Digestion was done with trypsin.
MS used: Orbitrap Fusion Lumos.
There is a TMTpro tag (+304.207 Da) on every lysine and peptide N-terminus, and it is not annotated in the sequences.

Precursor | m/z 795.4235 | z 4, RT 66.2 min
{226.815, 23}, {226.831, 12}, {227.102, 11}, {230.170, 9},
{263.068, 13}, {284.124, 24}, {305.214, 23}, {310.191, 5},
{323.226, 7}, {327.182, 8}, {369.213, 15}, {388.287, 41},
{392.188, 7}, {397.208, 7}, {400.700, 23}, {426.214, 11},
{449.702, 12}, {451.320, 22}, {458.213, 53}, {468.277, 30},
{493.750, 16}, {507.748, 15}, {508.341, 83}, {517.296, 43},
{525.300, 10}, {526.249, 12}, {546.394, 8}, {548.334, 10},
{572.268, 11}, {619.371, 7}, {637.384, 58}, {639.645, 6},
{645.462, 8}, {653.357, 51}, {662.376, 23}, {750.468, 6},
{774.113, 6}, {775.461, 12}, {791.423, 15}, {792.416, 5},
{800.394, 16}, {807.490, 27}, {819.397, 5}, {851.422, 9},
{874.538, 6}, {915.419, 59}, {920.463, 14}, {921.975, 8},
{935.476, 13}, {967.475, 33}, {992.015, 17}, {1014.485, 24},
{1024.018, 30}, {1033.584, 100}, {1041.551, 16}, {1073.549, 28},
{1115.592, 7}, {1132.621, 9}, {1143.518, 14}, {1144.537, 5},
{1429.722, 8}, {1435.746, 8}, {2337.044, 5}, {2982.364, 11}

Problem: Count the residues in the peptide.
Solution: Its length is 20 residues.

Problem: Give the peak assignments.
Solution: {"227.102": "int. PE", "263.068": "int. M[+15.9949]D", "284.124": "int. PEG", "305.214": "whole tag", "310.191": "y3-H2O++", "397.208": "int. PEGI", "451.320": "y1+", "468.277": "b1+", "508.341": "y2+", "517.296": "y7++", "525.300": "b2+", "526.249": "int. PEGIE", "546.394": "int. KL", "548.334": "int. DK", "619.371": "y3-H2O+", "637.384": "y3+", "645.462": "int. KLV", "653.357": "b3+", "662.376": "int. NDK", "750.468": "y4+", "775.461": "int. NDKL", "791.423": "int. ENDK", "800.394": "b4+", "807.490": "y5+", "851.422": "b5-CH4SO+", "915.419": "b5+", "967.475": "b11++", "1014.485": "b6+", "1024.018": "b12++", "1033.584": "y7+", "1073.549": "b13++"}

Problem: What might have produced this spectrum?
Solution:
* YGQM[+15.9949]DVEENDKLVPEGIEGK [0.99]

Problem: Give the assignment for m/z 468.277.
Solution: The ion b1+ gives the peak at m/z 468.277; it corresponds to the first residue (Y), charge 1+.